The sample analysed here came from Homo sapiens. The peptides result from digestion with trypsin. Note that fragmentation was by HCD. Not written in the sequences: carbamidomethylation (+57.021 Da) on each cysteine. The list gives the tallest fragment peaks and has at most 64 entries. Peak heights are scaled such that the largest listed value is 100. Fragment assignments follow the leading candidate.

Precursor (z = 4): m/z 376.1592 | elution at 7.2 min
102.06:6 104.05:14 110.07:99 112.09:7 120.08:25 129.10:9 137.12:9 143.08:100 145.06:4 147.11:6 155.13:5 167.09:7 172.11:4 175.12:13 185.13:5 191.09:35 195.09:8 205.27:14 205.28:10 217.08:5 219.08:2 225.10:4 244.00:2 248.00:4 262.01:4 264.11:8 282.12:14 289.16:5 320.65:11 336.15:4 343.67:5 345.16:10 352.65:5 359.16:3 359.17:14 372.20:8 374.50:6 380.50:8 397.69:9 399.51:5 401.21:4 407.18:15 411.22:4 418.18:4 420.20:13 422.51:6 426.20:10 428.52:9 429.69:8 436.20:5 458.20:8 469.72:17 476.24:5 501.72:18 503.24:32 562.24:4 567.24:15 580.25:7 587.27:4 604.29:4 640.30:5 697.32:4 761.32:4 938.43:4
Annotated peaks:
imm M 104.05
imm H 110.07
imm R-NH3 112.09
y1 175.12
a2 191.09
b2 219.08
int. SGH-H2O 264.11
int. SGH 282.12
y2 289.16
y5-CH4SO 2+ 320.65
y5 2+ 352.65
y10 3+ 380.50
y7-CH4SO 2+ 397.69
y11 3+ 399.51
y3 420.20
y8-CH4SO 2+ 426.20
y12 3+ 428.52
y7 2+ 429.69
y8 2+ 458.20
y9-CH4SO 2+ 469.72
y9 2+ 501.72
y4-CH4SO 503.24
y4 567.24
y5-CH4SO 640.30
y6-CH4SO 697.32
y6 761.32
y9-CH4SO 938.43
Leading candidate: SMSGHSGPGHM(+15.99)MNR
Confidence: 60%
Close rivals: SMSGHSGPGHMM(+15.99)NR (prob. 40%)
From protein: Scaffold attachment factor B1 (SAFB, Q15424); Species: Homo sapiens